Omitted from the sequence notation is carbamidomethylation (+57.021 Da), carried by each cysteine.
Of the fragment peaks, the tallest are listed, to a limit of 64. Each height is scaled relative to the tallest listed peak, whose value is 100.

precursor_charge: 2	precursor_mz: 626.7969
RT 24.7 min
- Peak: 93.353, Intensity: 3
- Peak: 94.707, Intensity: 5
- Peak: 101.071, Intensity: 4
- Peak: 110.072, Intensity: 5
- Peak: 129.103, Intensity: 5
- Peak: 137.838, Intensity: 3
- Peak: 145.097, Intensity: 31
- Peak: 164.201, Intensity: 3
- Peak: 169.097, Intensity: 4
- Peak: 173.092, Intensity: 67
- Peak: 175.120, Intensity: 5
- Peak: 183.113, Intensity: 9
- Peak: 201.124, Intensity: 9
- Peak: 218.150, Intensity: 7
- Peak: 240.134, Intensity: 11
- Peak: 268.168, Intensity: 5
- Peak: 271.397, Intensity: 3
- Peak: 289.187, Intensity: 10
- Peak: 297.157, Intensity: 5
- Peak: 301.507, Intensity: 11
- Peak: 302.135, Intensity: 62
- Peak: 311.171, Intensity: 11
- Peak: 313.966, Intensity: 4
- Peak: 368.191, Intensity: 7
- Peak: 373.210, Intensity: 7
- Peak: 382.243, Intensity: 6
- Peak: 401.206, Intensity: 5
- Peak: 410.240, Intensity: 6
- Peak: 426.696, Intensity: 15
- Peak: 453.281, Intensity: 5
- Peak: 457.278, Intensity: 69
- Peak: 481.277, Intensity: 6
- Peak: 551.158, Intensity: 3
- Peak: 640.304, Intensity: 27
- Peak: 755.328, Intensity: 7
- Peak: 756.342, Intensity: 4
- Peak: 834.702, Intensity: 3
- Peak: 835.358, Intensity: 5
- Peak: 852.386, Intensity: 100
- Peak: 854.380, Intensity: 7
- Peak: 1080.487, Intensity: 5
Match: TAEVPDSTGYGR 99%
Modified residues: none
Calculated monoisotopic mass: 1251.5731 Da
Intensity explained: 59%
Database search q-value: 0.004
From protein: Bifunctional protein GlmU (glmU, A0ABY6I6D9)
Protein positions: 137-148
Measured neutral mass: 1251.579 Da
Peptide ends: one end was not made by the enzyme
Peak identities: a2 at 145.097; b2 at 173.092; y1 at 175.120; b3 at 302.135; a4 at 373.210; b4 at 401.206; y8^2 at 426.696; y6 at 640.304; y7 at 755.328; y8-NH3 at 835.358; y8 at 852.386; y10 at 1080.487

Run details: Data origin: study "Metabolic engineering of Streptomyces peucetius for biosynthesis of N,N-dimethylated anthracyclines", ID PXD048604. Sampled organism(s): Streptomyces peucetius subsp. caesius. Protein cleavage by trypsin. Note that the data were acquired on Q Exactive HF with HCD fragmentation.